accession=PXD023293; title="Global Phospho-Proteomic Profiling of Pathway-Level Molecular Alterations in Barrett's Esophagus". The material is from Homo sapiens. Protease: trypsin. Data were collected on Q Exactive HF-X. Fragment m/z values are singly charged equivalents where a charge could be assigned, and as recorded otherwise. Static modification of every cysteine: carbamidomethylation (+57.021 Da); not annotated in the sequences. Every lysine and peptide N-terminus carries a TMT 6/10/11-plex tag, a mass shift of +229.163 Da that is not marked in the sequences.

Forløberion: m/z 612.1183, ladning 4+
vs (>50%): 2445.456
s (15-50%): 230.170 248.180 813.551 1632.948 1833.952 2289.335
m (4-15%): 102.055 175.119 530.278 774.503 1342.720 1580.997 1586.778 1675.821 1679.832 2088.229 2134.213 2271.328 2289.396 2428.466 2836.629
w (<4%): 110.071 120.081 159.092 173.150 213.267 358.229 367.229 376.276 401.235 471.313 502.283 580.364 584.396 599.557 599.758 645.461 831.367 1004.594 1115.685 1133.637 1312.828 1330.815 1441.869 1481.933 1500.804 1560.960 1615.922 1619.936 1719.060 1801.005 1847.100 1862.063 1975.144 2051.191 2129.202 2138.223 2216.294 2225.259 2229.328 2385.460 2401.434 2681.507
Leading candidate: QIILEKEETEELKR
Probability correct: 0.90
Alternative assignments: none close
Mods: only the fixed ones; Molecular formula: C100[13C]12H192N23[15N]3O33; Calculated mass: 2444.4459 Da; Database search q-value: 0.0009; Organism: Homo sapiens
Peak assignments:
- 102.06: E immonium
- 175.12: y1
- 230.17: intact tag
- 358.23: b1
- 471.31: b2
- 584.40: b3
- 645.46: y3
- 774.50: y4
- 1004.59: y6
- 1133.64: y7
- 1312.83: b7
- 1441.87: b8
- 1619.94: y9
- 1801.01: b11
- 1862.06: y11
- 1975.14: y12
- 2088.23: y13
- 2271.33: b13
- 2445.46: precursor